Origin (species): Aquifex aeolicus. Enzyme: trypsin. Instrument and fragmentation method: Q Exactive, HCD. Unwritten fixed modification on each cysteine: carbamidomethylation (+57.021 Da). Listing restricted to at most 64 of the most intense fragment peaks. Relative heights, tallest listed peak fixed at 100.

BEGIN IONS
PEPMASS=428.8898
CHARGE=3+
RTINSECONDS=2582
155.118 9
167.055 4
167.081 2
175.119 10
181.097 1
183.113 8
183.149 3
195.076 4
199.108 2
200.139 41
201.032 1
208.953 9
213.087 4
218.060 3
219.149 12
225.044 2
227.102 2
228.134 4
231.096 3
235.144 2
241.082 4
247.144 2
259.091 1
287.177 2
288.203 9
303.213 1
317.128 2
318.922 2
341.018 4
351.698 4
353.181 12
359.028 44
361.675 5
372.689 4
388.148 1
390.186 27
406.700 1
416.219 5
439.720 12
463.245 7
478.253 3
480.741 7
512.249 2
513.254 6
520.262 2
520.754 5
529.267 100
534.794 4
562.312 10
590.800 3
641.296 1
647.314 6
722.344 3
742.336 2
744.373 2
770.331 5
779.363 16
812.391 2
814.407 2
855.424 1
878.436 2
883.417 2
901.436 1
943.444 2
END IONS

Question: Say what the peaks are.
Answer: 175.12: y1, 288.20: y2, 287.18: y4 2+, 351.70: y5 2+, 416.22: y6 2+, 480.74: y7 2+, 529.27: y8 2+, 353.18: y8 3+, 228.13: b2, 814.41: y6-NH3, 943.44: y7-NH3, 520.26: y8-H2O 2+, 520.75: y8-NH3 2+, 200.14: a2, 199.11: internal PE-CO, 227.10: internal PE, 231.10: internal EE-CO, 241.08: internal EE-H2O, 259.09: internal EE, 770.33: internal PEEERE

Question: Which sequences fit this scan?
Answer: {"NIPEEERELR": 0.99}